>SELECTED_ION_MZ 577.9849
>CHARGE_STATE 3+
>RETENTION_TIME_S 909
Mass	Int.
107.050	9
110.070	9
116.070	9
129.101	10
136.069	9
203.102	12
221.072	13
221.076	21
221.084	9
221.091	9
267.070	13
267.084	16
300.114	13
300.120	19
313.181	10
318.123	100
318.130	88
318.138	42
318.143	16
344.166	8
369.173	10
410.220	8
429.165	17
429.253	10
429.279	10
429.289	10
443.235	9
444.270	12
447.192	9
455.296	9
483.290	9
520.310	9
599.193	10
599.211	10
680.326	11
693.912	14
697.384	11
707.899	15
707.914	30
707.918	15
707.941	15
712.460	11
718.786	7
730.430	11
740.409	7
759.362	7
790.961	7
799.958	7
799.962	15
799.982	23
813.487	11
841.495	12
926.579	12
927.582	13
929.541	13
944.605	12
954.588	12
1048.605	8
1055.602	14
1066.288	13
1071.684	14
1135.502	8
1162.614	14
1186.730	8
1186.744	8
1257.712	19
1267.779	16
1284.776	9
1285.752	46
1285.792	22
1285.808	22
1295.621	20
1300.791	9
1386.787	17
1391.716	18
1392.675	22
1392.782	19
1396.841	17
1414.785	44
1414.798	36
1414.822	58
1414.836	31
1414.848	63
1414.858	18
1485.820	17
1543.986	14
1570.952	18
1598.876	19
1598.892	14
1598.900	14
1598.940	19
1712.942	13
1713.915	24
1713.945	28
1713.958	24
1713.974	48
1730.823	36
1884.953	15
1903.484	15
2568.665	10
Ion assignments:
m/z 221.076: y2 +SD
m/z 318.130: y3 +P
m/z 444.270: b4
m/z 730.430: b7 +GKT
m/z 944.605: b9 +IT
m/z 1186.730: b11 +LE
m/z 1285.792: b12 +V
m/z 1414.822: b13 +E
m/z 707.914: b13++
m/z 1598.900: b15 +PS
m/z 799.958: b15++
m/z 300.120: y3-H2O
m/z 429.165: y4-H2O
m/z 1485.820: y14-NH3
m/z 483.290: b5-H2O
m/z 712.460: b7-H2O
m/z 926.579: b9-H2O
m/z 927.582: b9-NH3
m/z 520.310: b10-H2O++
m/z 1267.779: b12-H2O
m/z 1396.841: b13-H2O
m/z 790.961: b15-H2O++
m/z 429.279: internal TITL
Best match: KTLTGKTITLEVEPSD
Probability correct: 99%
Modified residues: none | Calculated mass: 1730.9302 Da | Error: +1.5 ppm | Matched intensity: 25% | Bonds covered: 8 of 15 | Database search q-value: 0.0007 | Order not shown by the fragments: K1-T4, G5-T7, I8-T9, L10-E11

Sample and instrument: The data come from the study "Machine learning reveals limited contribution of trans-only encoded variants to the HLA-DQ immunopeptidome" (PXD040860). Origin (species): Homo sapiens. The analysis was done without digesting the sample with a protease. The data come from TripleTOF 5600.